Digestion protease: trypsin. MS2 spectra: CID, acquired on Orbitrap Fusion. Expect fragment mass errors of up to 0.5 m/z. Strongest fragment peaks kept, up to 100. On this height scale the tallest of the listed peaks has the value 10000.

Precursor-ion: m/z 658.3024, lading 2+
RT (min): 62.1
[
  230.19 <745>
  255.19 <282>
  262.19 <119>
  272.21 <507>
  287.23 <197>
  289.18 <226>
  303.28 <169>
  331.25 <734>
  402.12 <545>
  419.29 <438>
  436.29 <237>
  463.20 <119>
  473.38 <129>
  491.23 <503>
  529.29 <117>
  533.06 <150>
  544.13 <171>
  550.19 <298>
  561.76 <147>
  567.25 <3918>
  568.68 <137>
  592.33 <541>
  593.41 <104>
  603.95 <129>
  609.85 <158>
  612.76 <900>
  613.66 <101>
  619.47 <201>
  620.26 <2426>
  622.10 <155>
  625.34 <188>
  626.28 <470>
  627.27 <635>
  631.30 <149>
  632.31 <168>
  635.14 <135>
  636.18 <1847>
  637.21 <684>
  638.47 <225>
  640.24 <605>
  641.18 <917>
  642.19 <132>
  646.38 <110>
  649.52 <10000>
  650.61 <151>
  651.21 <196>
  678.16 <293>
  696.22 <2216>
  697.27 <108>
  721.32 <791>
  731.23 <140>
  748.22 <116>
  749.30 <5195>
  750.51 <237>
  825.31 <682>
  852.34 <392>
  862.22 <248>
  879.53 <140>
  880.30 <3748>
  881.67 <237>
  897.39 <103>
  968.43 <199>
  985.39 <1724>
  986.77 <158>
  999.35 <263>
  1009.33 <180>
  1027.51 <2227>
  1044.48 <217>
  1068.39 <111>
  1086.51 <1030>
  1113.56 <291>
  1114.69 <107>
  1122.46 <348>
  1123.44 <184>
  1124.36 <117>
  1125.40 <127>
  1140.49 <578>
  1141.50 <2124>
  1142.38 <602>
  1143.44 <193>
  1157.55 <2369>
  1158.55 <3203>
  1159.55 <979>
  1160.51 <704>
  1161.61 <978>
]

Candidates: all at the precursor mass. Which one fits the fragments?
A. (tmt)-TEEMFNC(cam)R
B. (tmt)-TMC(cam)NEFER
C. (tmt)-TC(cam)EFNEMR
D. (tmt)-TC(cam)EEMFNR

Candidate D. How many b and y ions match? 3 for A, 4 for B, 8 for C and 13 for D.

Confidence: almost certain
Peak identities:
649.52: prec-H2O++
749.30: b(4)+
567.25: y(4)+
880.30: b(5)+
620.26: b(3)+
1027.51: b(6)+
696.22: y(5)+
1141.50: b(7)+
985.39: y(7)+
721.32: a(4)+
331.25: b(1)+
825.31: y(6)+
1142.38: b(7)+ iso1
592.33: a(3)+
272.21: y(2)-NH3+
491.23: b(2)+
852.34: a(5)+
550.19: y(4)-NH3+
1113.56: a(7)+
436.29: y(3)+
289.18: y(2)+
697.27: y(5)+ iso1